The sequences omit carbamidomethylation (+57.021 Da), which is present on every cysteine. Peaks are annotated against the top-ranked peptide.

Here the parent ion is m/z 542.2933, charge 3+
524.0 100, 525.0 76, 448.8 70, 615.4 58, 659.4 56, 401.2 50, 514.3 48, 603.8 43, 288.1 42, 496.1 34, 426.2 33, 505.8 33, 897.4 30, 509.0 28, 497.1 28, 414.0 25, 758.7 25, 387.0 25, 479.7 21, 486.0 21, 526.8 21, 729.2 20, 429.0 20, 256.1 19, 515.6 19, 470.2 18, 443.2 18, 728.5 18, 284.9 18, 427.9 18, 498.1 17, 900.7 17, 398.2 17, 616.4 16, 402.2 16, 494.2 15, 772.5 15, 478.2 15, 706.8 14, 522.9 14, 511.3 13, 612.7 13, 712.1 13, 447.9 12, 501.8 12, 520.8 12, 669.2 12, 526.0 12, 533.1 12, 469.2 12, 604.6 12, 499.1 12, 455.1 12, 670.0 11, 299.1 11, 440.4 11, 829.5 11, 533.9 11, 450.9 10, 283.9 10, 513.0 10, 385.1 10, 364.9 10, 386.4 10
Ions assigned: 288.1 (y2); 401.2 (y3); 514.3 (y4); 615.4 (y5); 728.5 (y6); 448.8 (y8^2); 513.0 (y10^2); 729.2 (b8); 897.4 (b10); 505.8 (b11^2); 612.7 (b13^2); 469.2 (b5-NH3); 603.8 (b13-H2O^2); 402.2 (y3 M+1); 616.4 (y5 M+1)
Ranking:
* GNENAN(+0.98)GAPAITLLIR, probability 0.75
* GN(+0.98)ENANGAPAITLLIR, probability 0.10
* GNEN(+0.98)ANGAPAITLLIR, probability 0.10
The site of the modification is ambiguous.
Neutral mass: 1623.858 Da

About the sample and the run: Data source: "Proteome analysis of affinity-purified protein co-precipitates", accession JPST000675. Sample origin: Homo sapiens. Sample conditions: strain: HEK293T; material: nucleosome/chromatin fraction; extract: affinity purification. Proteolysis was carried out with trypsin. MS2 resolution: low (0.5 m/z tolerance).